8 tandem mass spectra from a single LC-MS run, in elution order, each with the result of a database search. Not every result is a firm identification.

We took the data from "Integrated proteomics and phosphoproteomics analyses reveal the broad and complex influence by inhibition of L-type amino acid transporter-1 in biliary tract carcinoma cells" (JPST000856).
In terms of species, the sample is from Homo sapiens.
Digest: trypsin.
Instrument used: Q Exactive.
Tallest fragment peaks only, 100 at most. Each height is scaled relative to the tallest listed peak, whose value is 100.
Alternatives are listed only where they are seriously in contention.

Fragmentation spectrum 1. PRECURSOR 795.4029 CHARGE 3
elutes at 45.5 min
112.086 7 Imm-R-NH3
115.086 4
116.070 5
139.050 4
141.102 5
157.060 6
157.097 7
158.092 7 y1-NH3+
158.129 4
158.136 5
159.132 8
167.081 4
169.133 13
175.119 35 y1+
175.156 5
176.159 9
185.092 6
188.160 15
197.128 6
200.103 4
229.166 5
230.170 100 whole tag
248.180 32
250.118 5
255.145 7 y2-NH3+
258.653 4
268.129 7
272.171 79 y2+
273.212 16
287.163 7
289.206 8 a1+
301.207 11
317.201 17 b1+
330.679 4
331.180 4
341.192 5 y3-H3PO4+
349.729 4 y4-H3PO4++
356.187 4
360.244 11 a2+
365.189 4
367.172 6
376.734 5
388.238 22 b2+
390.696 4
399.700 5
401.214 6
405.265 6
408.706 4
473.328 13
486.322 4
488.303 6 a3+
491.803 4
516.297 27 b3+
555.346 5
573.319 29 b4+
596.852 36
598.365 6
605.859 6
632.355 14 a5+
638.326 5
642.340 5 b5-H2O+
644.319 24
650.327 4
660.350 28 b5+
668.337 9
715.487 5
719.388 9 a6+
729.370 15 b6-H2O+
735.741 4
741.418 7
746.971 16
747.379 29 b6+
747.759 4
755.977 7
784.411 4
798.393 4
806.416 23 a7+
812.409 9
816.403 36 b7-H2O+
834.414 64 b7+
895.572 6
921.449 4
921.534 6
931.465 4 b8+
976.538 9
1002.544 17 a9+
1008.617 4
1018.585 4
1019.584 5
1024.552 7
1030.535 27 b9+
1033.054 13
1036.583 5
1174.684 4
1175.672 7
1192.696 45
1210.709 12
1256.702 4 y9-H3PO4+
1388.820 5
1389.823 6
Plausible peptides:
1. [TMT6plex]-SAQGSSSPVPSM[Oxidation]VQK[TMT6plex]S[Phospho]PR (confidence 99%)
Mods: a TMT 6/10/11-plex tag on the N-terminus, oxidation on M12, a TMT 6/10/11-plex tag on K15 and phosphorylation on S16
Elemental formula: C91[13C]8H169N26[15N]2O35PS
Theoretical neutral mass: 2383.1973 Da
Backbone bonds with an ion: 11 of 17
Precursor neutral mass: 2383.187 Da

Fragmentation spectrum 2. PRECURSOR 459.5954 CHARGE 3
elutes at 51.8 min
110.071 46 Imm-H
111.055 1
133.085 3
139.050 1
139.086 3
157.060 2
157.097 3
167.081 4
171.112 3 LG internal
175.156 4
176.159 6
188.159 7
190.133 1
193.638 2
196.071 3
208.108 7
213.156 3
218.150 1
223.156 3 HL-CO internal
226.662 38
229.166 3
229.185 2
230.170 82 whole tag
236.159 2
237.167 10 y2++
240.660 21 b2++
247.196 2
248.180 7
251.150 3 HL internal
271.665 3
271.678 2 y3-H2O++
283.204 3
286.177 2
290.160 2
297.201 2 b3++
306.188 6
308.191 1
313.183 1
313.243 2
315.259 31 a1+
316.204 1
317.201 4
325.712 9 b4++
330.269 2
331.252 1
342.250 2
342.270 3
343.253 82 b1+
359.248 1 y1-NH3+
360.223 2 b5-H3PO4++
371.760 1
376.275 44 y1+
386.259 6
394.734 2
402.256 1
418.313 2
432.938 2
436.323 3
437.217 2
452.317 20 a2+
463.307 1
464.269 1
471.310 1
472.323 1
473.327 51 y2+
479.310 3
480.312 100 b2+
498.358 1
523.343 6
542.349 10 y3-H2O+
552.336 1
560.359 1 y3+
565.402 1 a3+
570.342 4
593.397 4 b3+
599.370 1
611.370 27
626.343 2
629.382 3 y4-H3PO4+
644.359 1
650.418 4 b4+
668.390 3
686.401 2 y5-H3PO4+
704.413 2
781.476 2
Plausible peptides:
1. [TMT6plex]-IHLGS[Phospho]SPK[TMT6plex] (confidence 75%)
2. [TMT6plex]-IHLGSS[Phospho]PK[TMT6plex] (confidence 25%)
The fragments leave the site open.
Precursor neutral mass: 1375.764 Da

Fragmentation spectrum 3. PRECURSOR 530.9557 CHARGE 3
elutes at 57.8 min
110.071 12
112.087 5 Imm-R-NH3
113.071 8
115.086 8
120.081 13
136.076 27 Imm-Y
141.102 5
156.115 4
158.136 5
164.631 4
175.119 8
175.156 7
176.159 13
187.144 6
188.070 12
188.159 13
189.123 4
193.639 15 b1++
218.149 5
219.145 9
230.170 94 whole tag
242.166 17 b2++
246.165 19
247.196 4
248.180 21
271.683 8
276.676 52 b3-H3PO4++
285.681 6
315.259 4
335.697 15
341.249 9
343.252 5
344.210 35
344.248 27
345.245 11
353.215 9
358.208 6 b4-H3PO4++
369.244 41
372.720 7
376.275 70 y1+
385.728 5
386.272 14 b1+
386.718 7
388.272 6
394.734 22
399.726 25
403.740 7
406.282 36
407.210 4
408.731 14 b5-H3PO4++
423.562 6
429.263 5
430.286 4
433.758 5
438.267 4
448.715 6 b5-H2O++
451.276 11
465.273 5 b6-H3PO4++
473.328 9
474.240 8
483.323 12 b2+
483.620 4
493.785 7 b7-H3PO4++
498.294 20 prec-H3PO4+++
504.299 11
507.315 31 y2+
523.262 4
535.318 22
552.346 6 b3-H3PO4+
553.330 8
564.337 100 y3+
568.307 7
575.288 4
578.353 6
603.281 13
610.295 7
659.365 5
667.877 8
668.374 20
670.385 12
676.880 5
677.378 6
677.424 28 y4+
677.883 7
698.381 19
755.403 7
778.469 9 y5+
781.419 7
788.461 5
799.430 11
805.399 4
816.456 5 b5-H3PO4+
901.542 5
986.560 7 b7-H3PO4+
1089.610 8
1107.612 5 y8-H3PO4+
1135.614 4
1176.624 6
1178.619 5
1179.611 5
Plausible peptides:
1. [TMT6plex]-RPS[Phospho]YTLGMK[TMT6plex] (confidence 98%)
Mods: a TMT 6/10/11-plex tag on the N-terminus, phosphorylation on S3 and a TMT 6/10/11-plex tag on K9
Elemental formula: C62[13C]8H118N15[15N]2O20PS
Theoretical neutral mass: 1589.8406 Da
Backbone bonds with an ion: 7 of 8
Precursor neutral mass: 1589.845 Da

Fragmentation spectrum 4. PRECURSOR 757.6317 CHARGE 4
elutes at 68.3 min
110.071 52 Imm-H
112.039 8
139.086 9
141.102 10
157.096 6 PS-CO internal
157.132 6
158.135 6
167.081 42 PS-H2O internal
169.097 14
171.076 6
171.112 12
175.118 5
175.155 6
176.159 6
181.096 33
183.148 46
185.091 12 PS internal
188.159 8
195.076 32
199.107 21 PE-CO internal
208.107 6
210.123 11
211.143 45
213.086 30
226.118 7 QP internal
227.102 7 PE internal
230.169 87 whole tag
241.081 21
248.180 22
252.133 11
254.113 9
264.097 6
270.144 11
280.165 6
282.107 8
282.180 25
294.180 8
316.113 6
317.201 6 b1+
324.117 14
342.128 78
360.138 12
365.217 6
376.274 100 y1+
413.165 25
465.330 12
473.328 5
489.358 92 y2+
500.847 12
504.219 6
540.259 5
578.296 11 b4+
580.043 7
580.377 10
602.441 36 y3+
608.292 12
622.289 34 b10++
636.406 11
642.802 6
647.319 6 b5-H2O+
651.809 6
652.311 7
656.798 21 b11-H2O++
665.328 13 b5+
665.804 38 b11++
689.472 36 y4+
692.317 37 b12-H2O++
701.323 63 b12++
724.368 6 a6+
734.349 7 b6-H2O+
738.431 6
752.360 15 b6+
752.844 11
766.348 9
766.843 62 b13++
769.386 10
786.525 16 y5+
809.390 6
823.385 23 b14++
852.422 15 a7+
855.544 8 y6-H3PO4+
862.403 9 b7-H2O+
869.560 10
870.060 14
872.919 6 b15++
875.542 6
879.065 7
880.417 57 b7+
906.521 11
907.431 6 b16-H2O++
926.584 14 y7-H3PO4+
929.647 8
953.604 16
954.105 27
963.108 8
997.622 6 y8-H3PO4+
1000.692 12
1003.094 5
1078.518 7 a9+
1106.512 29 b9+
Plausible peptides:
1. [TMT6plex]-SSSSSSQPEHSAMLVSTAAS[Phospho]PSLIK[TMT6plex] (confidence 95%)
Mods: a TMT 6/10/11-plex tag on the N-terminus, phosphorylation on S20 and a TMT 6/10/11-plex tag on K25
Elemental formula: C119[13C]8H214N31[15N]2O47PS
Theoretical neutral mass: 3026.5037 Da
Backbone bonds with an ion: 17 of 24
Precursor neutral mass: 3026.498 Da

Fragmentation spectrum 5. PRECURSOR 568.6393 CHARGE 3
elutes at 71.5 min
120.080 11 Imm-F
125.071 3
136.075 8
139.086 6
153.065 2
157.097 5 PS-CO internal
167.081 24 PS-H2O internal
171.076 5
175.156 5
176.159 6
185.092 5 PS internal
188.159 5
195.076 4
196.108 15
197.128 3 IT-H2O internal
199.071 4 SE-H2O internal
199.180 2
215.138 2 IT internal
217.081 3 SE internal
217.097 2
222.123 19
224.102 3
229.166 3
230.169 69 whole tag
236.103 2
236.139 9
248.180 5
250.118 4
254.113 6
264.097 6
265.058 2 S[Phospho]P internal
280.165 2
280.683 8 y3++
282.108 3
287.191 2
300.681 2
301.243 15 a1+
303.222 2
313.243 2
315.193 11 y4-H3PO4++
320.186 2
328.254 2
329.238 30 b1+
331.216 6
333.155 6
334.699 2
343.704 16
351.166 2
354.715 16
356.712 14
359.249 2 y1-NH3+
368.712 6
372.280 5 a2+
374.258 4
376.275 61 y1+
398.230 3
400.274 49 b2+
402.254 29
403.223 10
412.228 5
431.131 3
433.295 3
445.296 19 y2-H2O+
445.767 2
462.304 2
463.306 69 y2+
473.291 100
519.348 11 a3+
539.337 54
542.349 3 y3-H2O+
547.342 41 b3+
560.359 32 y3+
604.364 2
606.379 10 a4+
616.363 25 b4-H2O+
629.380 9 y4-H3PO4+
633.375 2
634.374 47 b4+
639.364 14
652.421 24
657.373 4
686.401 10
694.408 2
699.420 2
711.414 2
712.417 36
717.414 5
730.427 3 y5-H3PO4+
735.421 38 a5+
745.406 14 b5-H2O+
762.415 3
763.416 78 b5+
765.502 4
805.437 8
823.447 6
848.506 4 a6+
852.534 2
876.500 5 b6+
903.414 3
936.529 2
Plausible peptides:
1. [TMT6plex]-VAFSEITS[Phospho]PSK[TMT6plex] (confidence 95%)
Mods: a TMT 6/10/11-plex tag on the N-terminus, phosphorylation on S8 and a TMT 6/10/11-plex tag on K11
Elemental formula: C68[13C]8H125N14[15N]2O25P
Theoretical neutral mass: 1702.8948 Da
Backbone bonds with an ion: 9 of 10
Precursor neutral mass: 1702.896 Da

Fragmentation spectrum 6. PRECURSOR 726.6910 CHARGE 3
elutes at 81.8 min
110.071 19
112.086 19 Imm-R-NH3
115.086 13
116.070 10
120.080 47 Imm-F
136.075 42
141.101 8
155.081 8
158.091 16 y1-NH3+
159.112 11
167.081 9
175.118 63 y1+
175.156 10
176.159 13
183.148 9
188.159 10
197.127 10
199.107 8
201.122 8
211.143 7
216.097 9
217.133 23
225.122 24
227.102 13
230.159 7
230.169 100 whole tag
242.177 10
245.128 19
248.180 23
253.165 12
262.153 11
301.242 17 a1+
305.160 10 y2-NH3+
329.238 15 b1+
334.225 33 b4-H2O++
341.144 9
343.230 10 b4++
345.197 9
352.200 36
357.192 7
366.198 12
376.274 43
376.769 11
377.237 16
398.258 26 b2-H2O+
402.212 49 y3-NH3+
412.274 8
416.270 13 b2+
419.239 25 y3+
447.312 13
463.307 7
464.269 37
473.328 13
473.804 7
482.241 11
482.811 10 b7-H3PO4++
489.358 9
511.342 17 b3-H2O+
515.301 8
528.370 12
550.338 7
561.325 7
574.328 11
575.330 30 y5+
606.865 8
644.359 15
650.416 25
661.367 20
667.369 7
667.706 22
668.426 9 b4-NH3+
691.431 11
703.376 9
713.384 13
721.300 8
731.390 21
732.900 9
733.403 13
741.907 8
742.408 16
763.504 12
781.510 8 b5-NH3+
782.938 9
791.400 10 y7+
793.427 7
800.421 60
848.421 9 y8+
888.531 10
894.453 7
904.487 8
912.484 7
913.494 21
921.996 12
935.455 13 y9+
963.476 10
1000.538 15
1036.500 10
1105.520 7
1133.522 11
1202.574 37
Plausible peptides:
1. [TMT6plex]-VSIRLPS[Phospho]T[Phospho]SGSEGVPFR (confidence 85%)
2. [TMT6plex]-VS[Phospho]IRLPS[Phospho]TSGSEGVPFR (confidence 5%)
The fragments leave the site open.
Mods: a TMT 6/10/11-plex tag on the N-terminus, phosphorylation on S7 and phosphorylation on T8
Elemental formula: C86[13C]4H151N24[15N]O33P2
Theoretical neutral mass: 2177.0486 Da
Backbone bonds with an ion: 9 of 16
Precursor neutral mass: 2177.051 Da

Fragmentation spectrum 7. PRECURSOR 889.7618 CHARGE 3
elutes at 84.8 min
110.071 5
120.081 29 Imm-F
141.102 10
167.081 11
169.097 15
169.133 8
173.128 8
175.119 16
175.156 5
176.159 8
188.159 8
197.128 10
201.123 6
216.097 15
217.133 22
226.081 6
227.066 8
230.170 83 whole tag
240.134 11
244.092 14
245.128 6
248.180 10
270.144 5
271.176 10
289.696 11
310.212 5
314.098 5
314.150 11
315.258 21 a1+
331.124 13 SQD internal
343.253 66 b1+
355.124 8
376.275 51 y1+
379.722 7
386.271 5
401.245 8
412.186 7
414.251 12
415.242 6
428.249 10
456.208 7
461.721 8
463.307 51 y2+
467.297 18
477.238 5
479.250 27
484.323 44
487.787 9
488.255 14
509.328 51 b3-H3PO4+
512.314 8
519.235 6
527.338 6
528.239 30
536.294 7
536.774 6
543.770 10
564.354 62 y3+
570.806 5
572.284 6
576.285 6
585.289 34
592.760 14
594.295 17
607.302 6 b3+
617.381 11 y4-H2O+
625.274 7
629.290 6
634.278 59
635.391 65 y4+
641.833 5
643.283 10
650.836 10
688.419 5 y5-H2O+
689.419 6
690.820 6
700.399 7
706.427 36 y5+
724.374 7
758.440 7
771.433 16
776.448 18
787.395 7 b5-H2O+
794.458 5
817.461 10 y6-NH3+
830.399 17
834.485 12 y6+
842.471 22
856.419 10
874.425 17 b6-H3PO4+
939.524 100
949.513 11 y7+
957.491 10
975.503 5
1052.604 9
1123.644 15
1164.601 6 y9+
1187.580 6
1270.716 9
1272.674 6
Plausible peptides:
1. [TMT6plex]-LPS[Phospho]PTS[Phospho]PFSSLSQDQAATSK[TMT6plex] (confidence 40%)
2. [TMT6plex]-LPS[Phospho]PT[Phospho]SPFSSLSQDQAATSK[TMT6plex] (confidence 15%)
3. [TMT6plex]-LPS[Phospho]PTSPFS[Phospho]SLSQDQAATSK[TMT6plex] (confidence 15%)
4. [TMT6plex]-LPS[Phospho]PTSPFSS[Phospho]LSQDQAATSK[TMT6plex] (confidence 15%)
The fragments leave the site open.
Precursor neutral mass: 2666.264 Da

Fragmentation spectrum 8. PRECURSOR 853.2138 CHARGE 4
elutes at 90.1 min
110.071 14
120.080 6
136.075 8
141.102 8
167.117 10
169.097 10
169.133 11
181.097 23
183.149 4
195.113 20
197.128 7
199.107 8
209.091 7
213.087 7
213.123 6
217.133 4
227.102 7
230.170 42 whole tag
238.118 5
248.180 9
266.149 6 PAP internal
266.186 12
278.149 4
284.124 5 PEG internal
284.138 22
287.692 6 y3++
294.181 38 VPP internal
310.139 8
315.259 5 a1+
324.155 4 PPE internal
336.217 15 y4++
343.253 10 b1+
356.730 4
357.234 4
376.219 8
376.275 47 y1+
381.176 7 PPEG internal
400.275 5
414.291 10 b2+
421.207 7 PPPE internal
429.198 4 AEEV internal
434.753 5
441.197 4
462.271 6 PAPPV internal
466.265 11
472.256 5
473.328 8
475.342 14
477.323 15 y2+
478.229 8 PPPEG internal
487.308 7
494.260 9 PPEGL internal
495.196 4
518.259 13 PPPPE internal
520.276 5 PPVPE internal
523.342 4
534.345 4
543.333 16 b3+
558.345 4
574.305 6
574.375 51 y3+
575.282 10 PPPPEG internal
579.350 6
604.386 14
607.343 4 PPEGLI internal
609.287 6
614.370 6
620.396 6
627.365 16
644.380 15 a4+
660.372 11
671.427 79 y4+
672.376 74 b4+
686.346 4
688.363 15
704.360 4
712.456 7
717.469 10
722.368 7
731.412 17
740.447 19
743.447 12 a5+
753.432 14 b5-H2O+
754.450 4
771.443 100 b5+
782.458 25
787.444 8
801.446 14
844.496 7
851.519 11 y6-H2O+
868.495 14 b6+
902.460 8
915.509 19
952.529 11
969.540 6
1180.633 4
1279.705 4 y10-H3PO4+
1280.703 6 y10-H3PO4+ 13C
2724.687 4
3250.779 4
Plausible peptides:
1. [TMT6plex]-LAEEVPPPPEGLIPAPPVPETT[Phospho]PTPPTK[TMT6plex] (confidence 50%)
2. [TMT6plex]-LAEEVPPPPEGLIPAPPVPET[Phospho]TPTPPTK[TMT6plex] (confidence 25%)
3. [TMT6plex]-LAEEVPPPPEGLIPAPPVPETTPT[Phospho]PPTK[TMT6plex] (confidence 15%)
The fragments leave the site open.
Precursor neutral mass: 3408.826 Da